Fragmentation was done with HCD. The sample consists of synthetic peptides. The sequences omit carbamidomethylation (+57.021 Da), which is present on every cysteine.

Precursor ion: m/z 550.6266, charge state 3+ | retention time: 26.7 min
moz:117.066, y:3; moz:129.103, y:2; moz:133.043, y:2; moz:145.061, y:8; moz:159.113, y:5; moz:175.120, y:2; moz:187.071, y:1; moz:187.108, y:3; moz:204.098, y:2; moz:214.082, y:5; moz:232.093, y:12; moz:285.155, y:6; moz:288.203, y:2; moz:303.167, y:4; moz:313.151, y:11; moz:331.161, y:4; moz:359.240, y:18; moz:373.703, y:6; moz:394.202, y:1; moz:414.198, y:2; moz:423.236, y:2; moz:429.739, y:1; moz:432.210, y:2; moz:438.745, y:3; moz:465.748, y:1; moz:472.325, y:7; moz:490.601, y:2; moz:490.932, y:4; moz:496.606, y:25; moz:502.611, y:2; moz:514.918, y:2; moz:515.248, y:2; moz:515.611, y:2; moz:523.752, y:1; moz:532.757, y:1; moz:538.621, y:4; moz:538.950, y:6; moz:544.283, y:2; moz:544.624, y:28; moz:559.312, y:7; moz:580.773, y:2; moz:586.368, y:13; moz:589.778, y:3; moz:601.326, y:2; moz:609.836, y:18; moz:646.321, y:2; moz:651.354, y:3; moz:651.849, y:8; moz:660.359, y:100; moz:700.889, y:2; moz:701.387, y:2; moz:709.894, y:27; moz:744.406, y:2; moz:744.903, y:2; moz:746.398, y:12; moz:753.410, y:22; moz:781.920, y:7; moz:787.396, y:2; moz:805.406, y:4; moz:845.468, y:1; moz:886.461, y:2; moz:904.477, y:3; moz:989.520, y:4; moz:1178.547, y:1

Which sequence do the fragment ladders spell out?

Precursor at m/z 550.6266 and 3+, hence neutral mass 1648.858 Da.

The y-ion series, read from the C-terminus, with a start of 19.018 (water plus a proton):
y1 175.120: +156.102 = R
y2 288.203: +113.083 = L/I
y3 359.240: +71.037 = A
y4 472.325: +113.085 = L/I
y5 586.368: +114.043 = N
y6 746.398: +160.030 = C(+57.02)
y7 845.468: +99.070 = V
y9 989.520: +144.052 = maybe G + S; order not shown
Whole peptide (MH+) minus the last y ion: 660.35 = residues not identified by this step

Stepping through the b ions from the N-terminus, beginning from a proton (1.007):
b2 145.061: +144.054 = maybe G + S; order not shown
b3 232.093: +87.032 = S
b4 331.161: +99.068 = V
b5 432.210: +101.049 = T
b? 805.406: +373.196 = residues not identified by this step
b? 904.477: +99.071 = V
b? 1178.547: +274.070 = maybe C(+57.02) + N; order not shown

From b 432.210, y 989.520 and the neutral mass: 229.14 = maybe K + T; order not shown

What the steps support is {144.054}SVT{229.14}{144.052}VCNLALR; they leave the rest open. L is written for L/I.

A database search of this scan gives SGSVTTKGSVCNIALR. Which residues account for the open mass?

SG accounts for the 144.054 gap (calc. 144.053).
TK accounts for the 229.14 gap (calc. 229.143).
GS accounts for the 144.052 gap (calc. 144.053).
Peptide mass: 1648.857 Da (calculated).

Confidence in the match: 0.99
Peak labels: 660.36 y12^2, 544.62 precursor-H2O^3, 709.89 y13^2, 753.41 y14^2, 609.84 y11^2, 359.24 y3, 586.37 y5, 746.40 y6, 232.09 b3, 313.15 b4-H2O, 145.06 b2, 651.85 y12-NH3^2, 559.31 y10^2, 781.92 y15^2, 472.33 y4, 373.70 y6^2, 214.08 b3-H2O, 159.11 int(SV-CO), 303.17 a4, 989.52 y9, 805.41 b9, 331.16 b4, 651.35 y12-H2O^2, 187.11 int(SV), 904.48 b10, 589.78 b12^2, 117.07 a2, 646.32 b13^2, 787.40 b9-H2O, 288.20 y2, 414.20 b5-H2O, 502.61 y14^3, 701.39 y13-NH3^2, 175.12 y1, 744.90 y14-NH3^2, 515.25 b6-H2O, 204.10 a3, 744.41 y14-H2O^2, 432.21 b5, 133.04 imm(C(cam)), 601.33 y11-NH3^2, 580.77 b12-H2O^2, 700.89 y13-H2O^2, 423.24 y7^2, 886.46 b10-H2O, 532.76 b11^2, 845.47 y7, 523.75 b11-H2O^2, 394.20 b9-H2O^2, 1178.55 b12